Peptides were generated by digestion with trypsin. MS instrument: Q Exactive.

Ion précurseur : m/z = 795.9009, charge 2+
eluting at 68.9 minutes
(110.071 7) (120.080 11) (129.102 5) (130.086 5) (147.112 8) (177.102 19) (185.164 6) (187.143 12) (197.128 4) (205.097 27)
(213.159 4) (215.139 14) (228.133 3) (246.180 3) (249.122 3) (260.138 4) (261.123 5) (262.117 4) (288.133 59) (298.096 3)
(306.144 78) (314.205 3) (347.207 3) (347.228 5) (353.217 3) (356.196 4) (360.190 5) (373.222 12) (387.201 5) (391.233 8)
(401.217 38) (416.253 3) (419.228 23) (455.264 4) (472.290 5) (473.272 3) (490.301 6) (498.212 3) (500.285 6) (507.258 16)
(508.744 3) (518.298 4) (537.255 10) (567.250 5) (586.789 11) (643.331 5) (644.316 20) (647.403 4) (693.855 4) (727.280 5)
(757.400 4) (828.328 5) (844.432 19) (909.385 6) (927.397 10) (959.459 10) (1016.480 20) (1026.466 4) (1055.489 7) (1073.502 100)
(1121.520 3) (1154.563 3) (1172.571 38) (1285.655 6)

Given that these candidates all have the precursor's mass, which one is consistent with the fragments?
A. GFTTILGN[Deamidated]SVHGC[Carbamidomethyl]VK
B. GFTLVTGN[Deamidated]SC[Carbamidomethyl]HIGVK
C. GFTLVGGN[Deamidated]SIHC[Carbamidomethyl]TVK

Choose C, GFTLVGGN[Deamidated]SIHC[Carbamidomethyl]TVK. How many b and y ions match? 7 for A, 13 for B and 21 for C.

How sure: 99%
Assignments: {"imm(H)": 110.071, "imm(F)": 120.080, "y1-H2O+": 129.102, "y1-NH3+": 130.086, "y1+": 147.112, "a2+": 177.102, "internal LV-CO": 185.164, "internal TL-CO": 187.143, "internal TL-H2O": 197.128, "b2+": 205.097, "internal LV": 213.159, "internal TL": 215.139, "y2+": 246.180, "internal FT": 249.122, "b3-H2O+": 288.133, "internal HC[Carbamidomethyl]": 298.096, "b3+": 306.144, "internal TLV": 314.205, "y3+": 347.228, "a4+": 391.233, "b4-H2O+": 401.217, "b4+": 419.228, "a5+": 490.301, "internal SIHC[Carbamidomethyl]": 498.212, "b5-H2O+": 500.285, "y4+": 507.258, "y9++": 508.744, "b5+": 518.298, "y10++": 537.255, "y11++": 586.789, "y12++": 643.331, "y5+": 644.316, "y13++": 693.855, "y6+": 757.400, "y7+": 844.432, "y8+": 959.459, "y9+": 1016.480, "y10-H2O+": 1055.489, "y10+": 1073.502, "y11-H2O+": 1154.563, "y11+": 1172.571, "y12+": 1285.655}